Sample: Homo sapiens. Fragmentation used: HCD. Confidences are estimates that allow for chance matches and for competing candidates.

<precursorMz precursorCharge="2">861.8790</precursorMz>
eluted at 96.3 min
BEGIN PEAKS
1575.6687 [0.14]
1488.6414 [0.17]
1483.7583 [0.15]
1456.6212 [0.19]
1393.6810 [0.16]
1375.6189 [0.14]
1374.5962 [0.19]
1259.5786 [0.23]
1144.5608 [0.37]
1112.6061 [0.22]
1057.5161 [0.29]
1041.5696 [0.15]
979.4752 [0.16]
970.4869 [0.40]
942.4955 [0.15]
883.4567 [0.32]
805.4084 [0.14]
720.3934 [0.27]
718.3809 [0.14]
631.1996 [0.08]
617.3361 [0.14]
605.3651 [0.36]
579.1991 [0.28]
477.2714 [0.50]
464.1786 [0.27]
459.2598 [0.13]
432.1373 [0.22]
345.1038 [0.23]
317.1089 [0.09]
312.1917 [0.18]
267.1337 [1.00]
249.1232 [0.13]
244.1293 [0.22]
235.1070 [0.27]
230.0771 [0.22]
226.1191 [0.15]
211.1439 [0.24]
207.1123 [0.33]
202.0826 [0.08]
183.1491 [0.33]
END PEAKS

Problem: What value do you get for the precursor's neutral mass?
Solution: M = (m/z − 1.00728) × 2 = 1721.743 Da.

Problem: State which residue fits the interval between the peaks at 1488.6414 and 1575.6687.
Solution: The peaks are 87.0273 apart, matching serine (S) with residue mass 87.0320.

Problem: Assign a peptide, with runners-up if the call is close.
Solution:
- FSNDDSSSYDKPITF, probability 99%

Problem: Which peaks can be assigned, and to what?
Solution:
internal PI-CO: 183.1491
internal SN: 202.0826
a2: 207.1123
internal PI: 211.1439
internal ND: 230.0771
b2: 235.1070
internal DK: 244.1293
y2-H2O: 249.1232
y2: 267.1337
internal PIT: 312.1917
internal SND: 317.1089
internal NDD: 345.1038
internal SNDD: 432.1373
y4-H2O: 459.2598
b4: 464.1786
y4: 477.2714
b5: 579.1991
y5: 605.3651
y6: 720.3934
y7: 883.4567
y8: 970.4869
y9: 1057.5161
y10: 1144.5608
y11: 1259.5786
y12: 1374.5962
b13: 1456.6212
y13: 1488.6414
y14: 1575.6687